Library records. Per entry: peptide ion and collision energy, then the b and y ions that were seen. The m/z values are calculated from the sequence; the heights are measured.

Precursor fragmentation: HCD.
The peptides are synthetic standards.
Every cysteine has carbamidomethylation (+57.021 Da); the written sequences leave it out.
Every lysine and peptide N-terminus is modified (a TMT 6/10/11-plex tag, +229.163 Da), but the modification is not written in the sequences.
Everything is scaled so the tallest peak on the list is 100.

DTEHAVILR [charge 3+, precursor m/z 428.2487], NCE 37
175.12 <58> = y1
288.20 <9> = y2
345.20 <21> = b1
354.73 <4> = y6^2
356.68 <28> = b4^2
392.20 <10> = b5^2
401.29 <18> = y3
419.25 <3> = y7^2
446.24 <25> = b2
500.36 <29> = y4
571.39 <50> = y5
575.29 <100> = b3
708.45 <4> = y6
712.35 <3> = b4

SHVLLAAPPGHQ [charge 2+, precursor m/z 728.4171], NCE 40
147.08 <16> = y1
284.14 <35> = y2
317.20 <16> = b1
341.16 <9> = y3
425.77 <19> = b6^2
438.21 <38> = y4
454.26 <81> = b2
461.29 <3> = b7^2
535.26 <72> = y5
553.33 <100> = b3
606.30 <3> = y6
666.41 <91> = b4
779.50 <62> = b5
850.53 <51> = b6
921.57 <23> = b7

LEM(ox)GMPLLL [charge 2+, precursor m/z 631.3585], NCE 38
132.10 <3> = y1
245.19 <22> = y2
343.25 <7> = b1
455.32 <6> = y4
472.30 <8> = b2
619.33 <5> = b3
676.35 <97> = b4
807.39 <100> = b5
904.45 <5> = b6
1017.53 <24> = b7
1130.62 <1> = b8

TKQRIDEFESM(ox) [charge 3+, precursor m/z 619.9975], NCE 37
166.05 <63> = y1
253.09 <37> = y2
331.22 <4> = b1
344.74 <2> = b2^2
408.77 <4> = b3^2
486.82 <11> = b4^2
543.36 <4> = b5^2
600.88 <96> = b6^2
665.40 <77> = b7^2
738.93 <45> = b8^2
803.45 <100> = b9^2
846.97 <17> = b10^2

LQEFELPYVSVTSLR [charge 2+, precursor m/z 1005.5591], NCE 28
175.12 <23> = y1
288.20 <2> = y2
343.25 <54> = b1
375.24 <3> = y3
471.31 <28> = b2
476.28 <7> = y4
575.35 <4> = y5
600.36 <53> = b3
662.38 <15> = y6
747.42 <18> = b4
761.45 <7> = y7
876.47 <61> = b5
924.51 <4> = y8
989.55 <100> = b6
1021.57 <89> = y9
1134.65 <34> = y10
1249.67 <7> = b8
1263.69 <22> = y11
1348.73 <12> = b9
1410.76 <28> = y12
1435.77 <4> = b10
1534.84 <3> = b11
1539.81 <10> = y13
1635.88 <3> = b12
1667.86 <18> = y14

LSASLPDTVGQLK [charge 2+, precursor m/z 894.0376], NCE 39
343.25 <43> = b1
376.28 <49> = y1
430.29 <34> = b2
489.36 <30> = y2
501.32 <36> = b3
543.82 <2> = y8^2
588.36 <100> = b4
617.42 <11> = y3
674.44 <50> = y4
701.44 <62> = b5
773.51 <11> = y5
874.56 <32> = y6
913.52 <26> = b7
989.58 <5> = y7
1014.57 <9> = b8
1086.64 <63> = y8
1113.64 <7> = b9
1170.66 <5> = b10
1199.72 <7> = y9
1286.75 <8> = y10
1298.72 <6> = b11
1357.79 <4> = y11
1411.80 <3> = b12
1444.82 <8> = y12

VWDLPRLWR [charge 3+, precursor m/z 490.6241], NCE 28
175.12 <4> = y1
329.24 <3> = b1
364.22 <2> = y5^2
420.76 <100> = y6^2
474.28 <2> = y3
498.80 <1> = b6^2
515.32 <1> = b2
571.32 <2> = y8^2
630.34 <38> = b3
648.38 <2> = b8^2
743.43 <1> = b4

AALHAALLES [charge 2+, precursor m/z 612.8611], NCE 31
235.09 <1> = y2
347.22 <35> = b5^2
348.18 <1> = y3
372.24 <1> = b2
382.73 <100> = b6^2
439.28 <64> = b7^2
485.33 <5> = b3
495.82 <11> = b8^2
560.34 <12> = b9^2
622.39 <6> = b4
693.42 <4> = b5
764.46 <5> = b6
877.55 <3> = b7

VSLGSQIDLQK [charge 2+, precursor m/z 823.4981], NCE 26
329.24 <70> = b1
376.28 <54> = y1
416.27 <41> = b2
487.30 <4> = y6^2
504.33 <29> = y2
529.35 <32> = b3
586.38 <19> = b4
617.42 <100> = y3
673.41 <16> = b5
732.45 <36> = y4
801.47 <36> = b6

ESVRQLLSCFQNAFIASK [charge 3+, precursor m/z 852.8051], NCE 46
351.21 <23> = b4^2
359.21 <32> = b1
376.28 <62> = y1
415.24 <12> = b5^2
446.24 <35> = b2
463.31 <72> = y2
471.78 <15> = b6^2
528.32 <18> = b7^2
534.34 <100> = y3
545.31 <35> = b3
571.84 <13> = b8^2
647.43 <39> = y4
651.86 <25> = b9^2
701.41 <20> = b4
725.39 <16> = b10^2
789.42 <21> = b11^2
794.50 <22> = y5
846.44 <21> = b12^2
942.56 <9> = b6
1055.64 <6> = b7
1107.64 <7> = y8